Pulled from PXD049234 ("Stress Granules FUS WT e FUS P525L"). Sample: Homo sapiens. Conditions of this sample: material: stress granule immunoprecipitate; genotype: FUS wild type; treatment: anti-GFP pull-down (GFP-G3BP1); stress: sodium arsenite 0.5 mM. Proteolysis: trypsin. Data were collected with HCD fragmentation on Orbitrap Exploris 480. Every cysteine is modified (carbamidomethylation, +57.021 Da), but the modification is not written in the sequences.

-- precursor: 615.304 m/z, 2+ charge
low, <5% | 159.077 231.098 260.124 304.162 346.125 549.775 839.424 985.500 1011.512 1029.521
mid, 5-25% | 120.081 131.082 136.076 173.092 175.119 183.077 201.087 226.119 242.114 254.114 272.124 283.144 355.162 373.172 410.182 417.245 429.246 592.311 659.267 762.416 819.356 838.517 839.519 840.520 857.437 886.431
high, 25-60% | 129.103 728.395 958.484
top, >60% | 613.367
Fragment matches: y(5) 613.37, y(8) 958.48, y(6) 728.40, y(7) 857.44, b(3)-H2O 254.11, b(2)-H2O 183.08, y(1) 175.12, b(2) 201.09, b(3) 272.12, b(4)-H2O 355.16, internal SAT-H2O 242.11, internal SA-CO 131.08, b(4) 373.17, y(3) 417.25, a(2) 173.09, internal SA 159.08, internal TED 346.13, y(9) 1029.52, internal TE 231.10, y(2) 304.16, y(9)-H2O 1011.51, y(10)-H2O++ 549.78, internal SAT 260.12, y(7)-H2O 839.42
Shortlist:
- (ac)-ASATEDPVLER - very strong
Modified residues: acetylation on the N-terminus | Monoisotopic mass: 1228.5935 Da | Share of listed intensity explained: 69% | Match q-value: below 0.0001 | Protein match: POC1 centriolar protein homolog B (POC1B, Q8TC44) | Measured neutral mass: 1228.593 Da
Probably mixed in: VKPPEGYDVVAVYPNAK (3+, m/z 616.00): y(4) 429.25, y(5) 592.31, y(7) 762.42, b(8) 886.43, b(9) 985.50